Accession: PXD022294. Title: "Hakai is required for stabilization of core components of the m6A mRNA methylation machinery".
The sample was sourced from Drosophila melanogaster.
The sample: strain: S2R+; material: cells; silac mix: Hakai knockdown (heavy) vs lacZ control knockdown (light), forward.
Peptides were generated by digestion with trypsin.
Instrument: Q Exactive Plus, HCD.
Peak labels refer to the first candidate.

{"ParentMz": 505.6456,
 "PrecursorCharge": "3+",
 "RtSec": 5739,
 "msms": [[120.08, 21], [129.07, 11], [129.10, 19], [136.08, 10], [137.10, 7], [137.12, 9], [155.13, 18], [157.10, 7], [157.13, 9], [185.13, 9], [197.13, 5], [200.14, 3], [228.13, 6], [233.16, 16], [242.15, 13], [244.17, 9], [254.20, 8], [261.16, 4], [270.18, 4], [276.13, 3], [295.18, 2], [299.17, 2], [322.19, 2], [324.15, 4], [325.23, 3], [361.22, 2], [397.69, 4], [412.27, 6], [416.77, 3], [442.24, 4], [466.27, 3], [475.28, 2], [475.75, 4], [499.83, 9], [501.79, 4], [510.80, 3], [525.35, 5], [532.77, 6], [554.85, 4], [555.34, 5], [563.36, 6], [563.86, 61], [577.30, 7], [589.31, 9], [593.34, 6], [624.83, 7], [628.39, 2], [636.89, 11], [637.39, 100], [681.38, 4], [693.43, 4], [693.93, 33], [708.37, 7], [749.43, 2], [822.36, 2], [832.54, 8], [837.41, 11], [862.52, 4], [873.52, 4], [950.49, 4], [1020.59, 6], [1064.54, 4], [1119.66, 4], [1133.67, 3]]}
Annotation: {"y1+ +K[Label:13C(6)15N(2)]": 155.13, "y2+ +V": 254.20, "y3+ +A": 325.23, "y4+ +S": 412.27, "y5+ +I": 525.35, "y8+ +PPL": 832.54, "y8++": 416.77, "y9++ +R[Label:13C(6)15N(4)]": 499.83, "y10++ +Q": 563.86, "y11++ +F": 637.39, "y12++ +L": 693.93, "b2+ +GA": 129.07, "b3+ +L": 242.15, "y1-H2O+": 137.12, "y10-H2O++": 554.85, "y10-NH3++": 555.34, "y11-H2O++": 628.39, "internal-AL-CO": 157.13, "internal-AL": 185.13, "internal-LF-CO": 233.16, "internal-LF": 261.16, "internal-FQ": 276.13, "internal-QR[Label:13C(6)15N(4)]": 295.18, "internal-R[Label:13C(6)15N(4)]PP": 361.22, "internal-FQR[Label:13C(6)15N(4)]": 442.24, "immonium F": 120.08}
Candidate peptides: {"GALFQR[Label:13C(6)15N(4)]PPLISAVK[Label:13C(6)15N(2)]": 0.99}
PTMs: a heavy SILAC label on R6 and a heavy SILAC label on K14; Chemical formula: C58[13C]12H117N13[15N]6O17; Monoisotopic mass: 1513.9100 Da; Error: +3.3 ppm; Share of listed intensity explained: 64%; Bonds covered: 10 of 13; Order not shown by the fragments: G1-A2, P7-L9